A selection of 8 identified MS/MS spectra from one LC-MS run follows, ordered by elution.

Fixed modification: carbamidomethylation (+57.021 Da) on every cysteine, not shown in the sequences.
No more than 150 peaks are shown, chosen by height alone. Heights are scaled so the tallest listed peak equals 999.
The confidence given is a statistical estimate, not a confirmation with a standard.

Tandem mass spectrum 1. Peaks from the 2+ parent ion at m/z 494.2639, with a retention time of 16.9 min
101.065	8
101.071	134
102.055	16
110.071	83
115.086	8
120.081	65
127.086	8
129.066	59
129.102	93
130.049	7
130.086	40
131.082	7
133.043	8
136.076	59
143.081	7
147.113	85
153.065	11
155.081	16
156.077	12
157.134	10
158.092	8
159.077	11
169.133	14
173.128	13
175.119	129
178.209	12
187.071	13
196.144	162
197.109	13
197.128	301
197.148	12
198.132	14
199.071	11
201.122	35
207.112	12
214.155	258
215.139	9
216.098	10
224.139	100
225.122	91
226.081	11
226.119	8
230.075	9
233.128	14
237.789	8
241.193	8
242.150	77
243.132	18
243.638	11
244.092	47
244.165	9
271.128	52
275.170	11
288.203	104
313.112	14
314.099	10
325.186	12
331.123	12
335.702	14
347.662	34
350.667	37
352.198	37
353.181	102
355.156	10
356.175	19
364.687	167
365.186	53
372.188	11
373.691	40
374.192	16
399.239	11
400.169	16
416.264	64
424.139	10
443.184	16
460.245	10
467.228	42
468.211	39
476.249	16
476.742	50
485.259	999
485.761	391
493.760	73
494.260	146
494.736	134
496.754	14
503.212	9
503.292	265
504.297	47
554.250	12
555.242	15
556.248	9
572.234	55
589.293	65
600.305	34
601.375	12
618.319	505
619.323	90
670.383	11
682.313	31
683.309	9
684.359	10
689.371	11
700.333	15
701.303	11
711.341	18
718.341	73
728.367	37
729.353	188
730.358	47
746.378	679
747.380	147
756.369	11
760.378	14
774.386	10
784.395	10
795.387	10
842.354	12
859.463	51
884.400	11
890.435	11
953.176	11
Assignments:
101.07,a1
158.09,y1-NH3
175.12,y1
214.16,a2
216.10,internal-SQ
224.14,b2-H2O
225.12,b2-NH3
242.15,b2
243.64,y4-NH3 2+
244.09,internal-QD
288.20,y2
313.11,internal-QDS-H2O
331.12,internal-QDS
352.20,b3-H2O
353.18,b3-NH3
364.69,y6-H2O 2+
365.19,y6-H2O 2+ M+1
373.69,y6 2+
374.19,y6 2+ M+1
399.24,y3-NH3
416.26,y3
467.23,b4-H2O
468.21,b4-NH3
485.26,parent-H2O 2+
485.76,parent-H2O 2+ M+1
494.26,parent 2+
503.29,y4
504.30,y4 M+1
554.25,b5-H2O
555.24,b5-NH3
556.25,b5-NH3 M+1
600.31,y5-H2O
618.32,y5
619.32,y5 M+1
682.31,b6-H2O
683.31,b6-H2O M+1
700.33,b6
728.37,y6-H2O
729.35,y6-NH3
730.36,y6-NH3 M+1
746.38,y6
747.38,y6 M+1
859.46,y7
Candidates:
1. QIQDSQLR | 0.99
Explained intensity: 70%
Bonds covered: 7 of 7
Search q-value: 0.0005
Measured neutral mass: 986.513 Da

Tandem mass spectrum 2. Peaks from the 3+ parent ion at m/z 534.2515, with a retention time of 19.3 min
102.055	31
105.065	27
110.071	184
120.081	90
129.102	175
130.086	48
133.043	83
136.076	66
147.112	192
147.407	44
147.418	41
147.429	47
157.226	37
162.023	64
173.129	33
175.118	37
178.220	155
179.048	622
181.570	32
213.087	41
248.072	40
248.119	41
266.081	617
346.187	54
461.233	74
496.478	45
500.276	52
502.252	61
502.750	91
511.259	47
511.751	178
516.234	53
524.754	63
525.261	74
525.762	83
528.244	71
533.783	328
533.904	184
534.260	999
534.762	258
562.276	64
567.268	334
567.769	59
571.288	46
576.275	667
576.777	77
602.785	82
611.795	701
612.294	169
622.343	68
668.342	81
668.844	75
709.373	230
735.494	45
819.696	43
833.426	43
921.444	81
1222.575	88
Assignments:
102.06,imm(E)
110.07,imm(H)
133.04,imm(C(cam))
179.05,y1
213.09,internal-PD
248.07,y2-H2O
266.08,y2
346.19,b6-H2O 2+
461.23,b8 2+
502.75,b9-H2O 2+
511.75,b9 2+
528.24,parent-H2O 3+
567.27,b10-H2O 2+
567.77,b10-H2O 2+ M+1
576.28,b10 2+
576.78,b10 2+ M+1
602.79,b11-H2O 2+
611.80,b11 2+
612.29,b11 2+ M+1
622.34,b5
668.34,b12 2+
668.84,b12 2+ M+1
709.37,b6
921.44,b8
1222.58,b11
Candidates:
1. RHLSQSPDTEALSC | 0.99
Explained intensity: 57%
Bonds covered: 8 of 13
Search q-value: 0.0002
Measured neutral mass: 1599.733 Da

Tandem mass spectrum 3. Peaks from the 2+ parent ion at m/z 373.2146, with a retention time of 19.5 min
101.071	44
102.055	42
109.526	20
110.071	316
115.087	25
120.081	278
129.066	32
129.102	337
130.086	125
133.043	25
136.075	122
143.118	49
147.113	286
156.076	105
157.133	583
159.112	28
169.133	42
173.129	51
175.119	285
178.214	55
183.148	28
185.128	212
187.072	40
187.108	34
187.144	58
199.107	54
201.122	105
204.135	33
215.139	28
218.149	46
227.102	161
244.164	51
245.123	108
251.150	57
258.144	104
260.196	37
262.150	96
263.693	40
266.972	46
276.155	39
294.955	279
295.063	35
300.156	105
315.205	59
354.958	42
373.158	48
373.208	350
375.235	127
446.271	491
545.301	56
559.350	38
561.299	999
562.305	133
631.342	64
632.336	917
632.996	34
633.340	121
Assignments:
157.13,a2
173.13,internal-LS-CO
175.12,y1
185.13,b2
187.07,internal-AD
201.12,internal-LS
245.12,y2-NH3
262.15,y2
300.16,b3
373.21,parent 2+
375.24,y3
446.27,y4
561.30,y5
562.31,y5 M+1
632.34,y6
633.34,y6 M+1
Candidates:
1. LADALSR | 0.99
Explained intensity: 58%
Bonds covered: 6 of 6
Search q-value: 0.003
Measured neutral mass: 744.415 Da

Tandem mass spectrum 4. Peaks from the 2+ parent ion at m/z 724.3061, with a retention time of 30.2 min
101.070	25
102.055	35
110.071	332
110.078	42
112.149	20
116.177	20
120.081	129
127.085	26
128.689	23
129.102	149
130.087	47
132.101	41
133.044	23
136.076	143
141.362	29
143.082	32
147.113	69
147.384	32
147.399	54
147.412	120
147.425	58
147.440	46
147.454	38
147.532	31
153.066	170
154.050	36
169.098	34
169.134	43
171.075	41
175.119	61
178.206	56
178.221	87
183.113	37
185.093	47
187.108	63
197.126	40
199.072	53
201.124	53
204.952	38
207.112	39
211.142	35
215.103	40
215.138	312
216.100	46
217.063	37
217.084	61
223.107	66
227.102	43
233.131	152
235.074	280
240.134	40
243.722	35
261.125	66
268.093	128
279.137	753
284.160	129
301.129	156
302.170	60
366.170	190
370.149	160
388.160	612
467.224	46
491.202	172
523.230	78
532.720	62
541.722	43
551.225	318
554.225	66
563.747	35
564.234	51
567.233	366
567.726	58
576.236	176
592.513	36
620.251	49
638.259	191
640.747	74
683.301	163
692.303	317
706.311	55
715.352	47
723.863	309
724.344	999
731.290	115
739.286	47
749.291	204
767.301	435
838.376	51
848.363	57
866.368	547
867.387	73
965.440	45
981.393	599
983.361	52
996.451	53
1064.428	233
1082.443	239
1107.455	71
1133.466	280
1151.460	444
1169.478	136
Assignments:
102.06,imm(E)
110.07,imm(H)
132.10,y1
136.08,imm(Y)
187.11,internal-VD-CO
199.07,internal-SE-H2O
215.10,internal-VD
215.14,y2-CH4SO
217.06,internal-SM[+15.9949]-H2O
217.08,internal-SE
223.11,a2
235.07,internal-SM[+15.9949]
261.13,y2-H2O
279.14,y2
301.13,internal-YH
302.17,y3-CH4SO
366.17,y3
370.15,b3-H2O
388.16,b3
467.22,y4
491.20,b8 2+
523.23,a4
532.72,b9-H2O 2+
541.72,b9 2+
551.23,b4
564.23,y5-H2O
576.24,b10-H2O 2+
620.25,b5-H2O
638.26,b5
692.30,parent-CH4SO 2+
749.29,b6-H2O
767.30,b6
838.38,a7
848.36,b7-H2O
866.37,b7
981.39,b8
996.45,y9-CH4SO
1064.43,b9-H2O
1082.44,b9
1151.46,b10-H2O
1169.48,b10
Candidates:
1. SYHYSEVDTSM[+15.9949]L | 0.99
Explained intensity: 60%
Bonds covered: 9 of 11
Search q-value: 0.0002
Measured neutral mass: 1446.598 Da

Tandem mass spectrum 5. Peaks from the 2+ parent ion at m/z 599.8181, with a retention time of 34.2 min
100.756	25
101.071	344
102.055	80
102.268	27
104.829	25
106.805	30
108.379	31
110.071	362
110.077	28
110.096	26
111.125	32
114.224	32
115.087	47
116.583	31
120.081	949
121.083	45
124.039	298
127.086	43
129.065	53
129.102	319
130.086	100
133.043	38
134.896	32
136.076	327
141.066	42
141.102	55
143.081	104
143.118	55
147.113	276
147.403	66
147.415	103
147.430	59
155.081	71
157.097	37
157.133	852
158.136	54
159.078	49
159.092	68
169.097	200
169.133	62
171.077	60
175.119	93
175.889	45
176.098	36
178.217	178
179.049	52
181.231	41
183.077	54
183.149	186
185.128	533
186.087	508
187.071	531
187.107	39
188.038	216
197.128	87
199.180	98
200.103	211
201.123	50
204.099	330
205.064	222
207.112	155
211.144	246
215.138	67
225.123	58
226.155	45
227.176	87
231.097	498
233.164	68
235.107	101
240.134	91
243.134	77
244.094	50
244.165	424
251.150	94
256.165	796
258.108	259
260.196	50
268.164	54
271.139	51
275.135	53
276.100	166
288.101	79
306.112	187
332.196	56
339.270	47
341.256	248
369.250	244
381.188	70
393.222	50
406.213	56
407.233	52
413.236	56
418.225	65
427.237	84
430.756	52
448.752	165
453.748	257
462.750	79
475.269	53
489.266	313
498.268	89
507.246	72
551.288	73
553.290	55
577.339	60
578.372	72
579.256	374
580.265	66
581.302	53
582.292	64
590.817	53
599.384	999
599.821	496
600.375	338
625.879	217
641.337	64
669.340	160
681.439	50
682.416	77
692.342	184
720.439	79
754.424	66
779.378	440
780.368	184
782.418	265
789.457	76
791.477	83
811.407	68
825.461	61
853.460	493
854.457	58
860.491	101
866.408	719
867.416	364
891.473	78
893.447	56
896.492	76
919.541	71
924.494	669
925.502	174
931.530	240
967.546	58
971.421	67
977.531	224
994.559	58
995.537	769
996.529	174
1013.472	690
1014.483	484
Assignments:
101.07,imm(Q)
110.07,imm(H)
141.07,b2-CH4SO
186.09,y2-H2O
187.07,y2-NH3
204.10,y2
205.06,b2
256.17,internal-LAA
258.11,y3-NH3
271.14,internal-AAQ
275.14,y3
288.10,b3-H2O
306.11,b3
393.22,internal-HLAA
418.23,b8-H2O 2+
427.24,b8 2+
453.75,b9-H2O 2+
462.75,b9 2+
489.27,b10-H2O 2+
498.27,b10 2+
553.29,b11-H2O 2+
590.82,parent-H2O 2+
599.82,parent 2+
641.34,a6
669.34,b6
754.42,a7
782.42,b7
789.46,b8-CH4SO
825.46,a8
853.46,b8
854.46,b8 M+1
860.49,b9-CH4SO
896.49,a9
924.49,b9
925.50,b9 M+1
931.53,b10-CH4SO
967.55,a10
977.53,b10-H2O
994.56,y10
995.54,b10
996.53,b10 M+1
Candidates:
1. GM[+15.9949]TLLHLAAAQG | 0.99
Explained intensity: 36%
Bonds covered: 7 of 11
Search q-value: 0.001
Measured neutral mass: 1197.622 Da

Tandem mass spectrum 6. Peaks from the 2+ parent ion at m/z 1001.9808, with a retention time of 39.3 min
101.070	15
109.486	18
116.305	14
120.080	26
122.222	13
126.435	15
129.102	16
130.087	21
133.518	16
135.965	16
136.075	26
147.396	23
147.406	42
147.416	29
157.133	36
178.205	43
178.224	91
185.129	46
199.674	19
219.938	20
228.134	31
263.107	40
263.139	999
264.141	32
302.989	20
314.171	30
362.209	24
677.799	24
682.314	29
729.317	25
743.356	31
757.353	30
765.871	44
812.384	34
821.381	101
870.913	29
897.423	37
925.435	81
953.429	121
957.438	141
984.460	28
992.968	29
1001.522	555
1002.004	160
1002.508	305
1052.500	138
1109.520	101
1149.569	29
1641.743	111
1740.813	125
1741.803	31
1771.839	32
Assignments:
101.07,imm(Q)
120.08,imm(F)
136.08,imm(Y)
157.13,a2
185.13,b2
228.13,internal-QV
263.14,y2
264.14,y2 M+1
314.17,b3
362.21,y3
757.35,b16 2+
812.38,b17-H2O 2+
821.38,b17 2+
870.91,b18 2+
925.44,a10
953.43,b10
992.97,parent-H2O 2+
1052.50,b11
1109.52,b12
1641.74,b17
1740.81,b18
1741.80,b18 M+1
Candidates:
1. LAEGGSTEAHVGPGSYQVPF | 0.90
Explained intensity: 54%
Bonds covered: 8 of 19
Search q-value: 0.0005
Measured neutral mass: 2001.947 Da

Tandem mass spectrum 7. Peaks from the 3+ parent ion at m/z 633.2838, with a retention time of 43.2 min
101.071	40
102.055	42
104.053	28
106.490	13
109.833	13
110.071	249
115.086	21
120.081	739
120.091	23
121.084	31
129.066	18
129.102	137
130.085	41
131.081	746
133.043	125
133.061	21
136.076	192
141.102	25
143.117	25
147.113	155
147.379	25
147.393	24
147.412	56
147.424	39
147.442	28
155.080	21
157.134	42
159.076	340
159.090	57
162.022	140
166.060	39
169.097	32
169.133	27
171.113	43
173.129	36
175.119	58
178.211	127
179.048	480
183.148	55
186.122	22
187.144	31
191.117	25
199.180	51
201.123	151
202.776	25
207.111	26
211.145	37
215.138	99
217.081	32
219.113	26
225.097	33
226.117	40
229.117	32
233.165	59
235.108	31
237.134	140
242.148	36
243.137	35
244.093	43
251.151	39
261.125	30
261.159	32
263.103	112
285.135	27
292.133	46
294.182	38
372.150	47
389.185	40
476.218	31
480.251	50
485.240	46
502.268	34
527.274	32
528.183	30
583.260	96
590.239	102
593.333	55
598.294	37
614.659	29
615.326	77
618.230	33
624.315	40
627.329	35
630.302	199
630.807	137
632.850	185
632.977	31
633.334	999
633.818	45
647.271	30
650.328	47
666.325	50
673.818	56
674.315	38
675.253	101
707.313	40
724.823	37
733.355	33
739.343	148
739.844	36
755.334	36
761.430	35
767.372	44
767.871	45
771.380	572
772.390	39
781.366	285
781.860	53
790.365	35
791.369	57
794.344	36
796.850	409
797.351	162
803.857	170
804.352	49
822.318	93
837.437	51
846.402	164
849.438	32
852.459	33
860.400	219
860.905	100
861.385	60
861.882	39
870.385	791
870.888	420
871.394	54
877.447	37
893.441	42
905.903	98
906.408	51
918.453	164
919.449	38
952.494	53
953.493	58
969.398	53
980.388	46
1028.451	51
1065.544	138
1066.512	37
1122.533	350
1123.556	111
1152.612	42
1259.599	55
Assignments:
102.06,imm(E)
104.05,imm(M)
110.07,imm(H)
120.08,imm(F)
121.08,imm(F) M+1
131.08,a2
133.04,imm(C(cam))
159.08,b2
179.05,y1
183.15,internal-PI-CO
191.12,internal-AF-CO
211.15,internal-PI
219.11,internal-AF
225.10,internal-SH
235.11,internal-FD-CO
263.10,internal-FD
292.13,y2
389.19,y3
480.25,internal-PREP
593.33,internal-PREPI
630.30,y10 2+
630.81,y10 2+ M+1
673.82,y11 2+
674.32,y11 2+ M+1
739.34,y12 2+
739.84,y12 2+ M+1
755.33,b13 2+
771.38,y6
772.39,y6 M+1
796.85,y13 2+
797.35,y13 2+ M+1
803.86,b14 2+
804.35,b14 2+ M+1
860.40,b15 2+
860.91,b15 2+ M+1
861.39,y14-H2O 2+
861.88,y14-H2O 2+ M+1
870.39,y14 2+
870.89,y14 2+ M+1
871.39,y14 2+ M+2
905.90,y15 2+
906.41,y15 2+ M+1
918.45,y7
919.45,y7 M+1
980.39,b9
1122.53,y9
1259.60,y10
Candidates:
1. SAFDMSHGFFPREPIC | 0.99
Explained intensity: 55%
Bonds covered: 12 of 15
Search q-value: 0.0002
Measured neutral mass: 1896.830 Da

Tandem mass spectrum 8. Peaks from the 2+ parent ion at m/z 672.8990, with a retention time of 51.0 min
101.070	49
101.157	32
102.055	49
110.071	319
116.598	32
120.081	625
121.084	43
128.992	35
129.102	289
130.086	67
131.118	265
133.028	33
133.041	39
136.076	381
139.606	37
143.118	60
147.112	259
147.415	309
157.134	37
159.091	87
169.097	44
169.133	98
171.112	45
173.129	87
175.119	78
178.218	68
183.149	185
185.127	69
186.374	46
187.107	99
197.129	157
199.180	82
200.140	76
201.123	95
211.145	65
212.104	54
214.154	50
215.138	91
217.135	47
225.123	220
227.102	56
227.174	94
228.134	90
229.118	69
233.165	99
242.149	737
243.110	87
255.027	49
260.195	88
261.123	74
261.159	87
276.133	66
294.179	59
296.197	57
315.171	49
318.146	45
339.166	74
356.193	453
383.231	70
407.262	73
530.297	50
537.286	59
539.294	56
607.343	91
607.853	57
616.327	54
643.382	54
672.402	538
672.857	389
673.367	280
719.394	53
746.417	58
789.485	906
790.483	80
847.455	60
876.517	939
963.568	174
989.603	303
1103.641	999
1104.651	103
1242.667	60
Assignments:
101.07,imm(Q)
120.08,imm(F)
121.08,imm(F) M+1
129.10,y1-H2O
130.09,y1-NH3
147.11,y1
173.13,internal-LS-CO
183.15,internal-PL-CO
197.13,internal-LT-H2O
200.14,internal-NL-CO
201.12,internal-LS
211.15,internal-PL
214.15,a2
215.14,internal-LT
225.12,b2-NH3
228.13,internal-NL
233.17,internal-FL-CO
242.15,b2
243.11,internal-QN
260.20,y2
261.16,internal-FL
315.17,internal-NLS
339.17,b3-NH3
356.19,b3
383.23,internal-PLTA
407.26,y3
530.30,internal-PLTAF
607.34,y11-H2O 2+
607.85,y11-H2O 2+ M+1
643.38,internal-PLTAFL
789.49,y7
790.48,y7 M+1
876.52,y8
989.60,y9
1103.64,y10
1104.65,y10 M+1
Candidates:
1. LQNLSPLTAFLK | 0.99
Explained intensity: 62%
Bonds covered: 7 of 11
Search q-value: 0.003
Measured neutral mass: 1343.783 Da

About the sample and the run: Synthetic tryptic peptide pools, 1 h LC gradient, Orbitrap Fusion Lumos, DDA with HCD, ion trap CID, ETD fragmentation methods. Fragment ions were generated by HCD. Sample: chemically synthesised peptides.